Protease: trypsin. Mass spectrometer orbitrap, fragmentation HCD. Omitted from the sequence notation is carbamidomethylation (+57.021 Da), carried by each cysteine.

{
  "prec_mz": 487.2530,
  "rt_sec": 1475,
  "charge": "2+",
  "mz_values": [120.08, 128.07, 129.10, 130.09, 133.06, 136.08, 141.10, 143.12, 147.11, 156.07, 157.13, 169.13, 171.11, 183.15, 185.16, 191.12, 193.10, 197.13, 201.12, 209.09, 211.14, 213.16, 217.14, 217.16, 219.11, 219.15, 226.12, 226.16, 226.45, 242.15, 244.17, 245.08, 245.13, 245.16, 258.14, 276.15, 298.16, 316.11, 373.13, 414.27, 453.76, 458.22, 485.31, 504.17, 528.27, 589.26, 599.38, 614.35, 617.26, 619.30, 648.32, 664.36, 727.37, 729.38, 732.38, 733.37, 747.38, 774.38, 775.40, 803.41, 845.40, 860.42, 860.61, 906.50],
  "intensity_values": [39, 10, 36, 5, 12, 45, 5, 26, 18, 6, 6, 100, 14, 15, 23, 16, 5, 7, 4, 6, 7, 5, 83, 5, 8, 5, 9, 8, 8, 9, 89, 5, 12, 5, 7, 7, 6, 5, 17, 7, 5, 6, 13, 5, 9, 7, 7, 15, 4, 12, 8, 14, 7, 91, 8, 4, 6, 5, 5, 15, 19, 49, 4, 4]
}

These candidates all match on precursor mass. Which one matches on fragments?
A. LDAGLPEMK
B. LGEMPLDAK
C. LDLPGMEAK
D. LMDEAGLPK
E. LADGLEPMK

D, that is, LMDEAGLPK.

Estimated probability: 99%
Assigned peaks: 129.10 [y1-H2O]; 130.09 [y1-NH3]; 147.11 [y1]; 217.14 [a2]; 226.16 [y2-H2O]; 242.15 [int(AGL)]; 244.17 [y2]; 245.13 [b2]; 316.11 [int(DEA)]; 373.13 [int(DEAG)]; 414.27 [y4]; 485.31 [y5]; 589.26 [a6]; 614.35 [y6]; 617.26 [b6]; 729.38 [y7]; 860.42 [y8]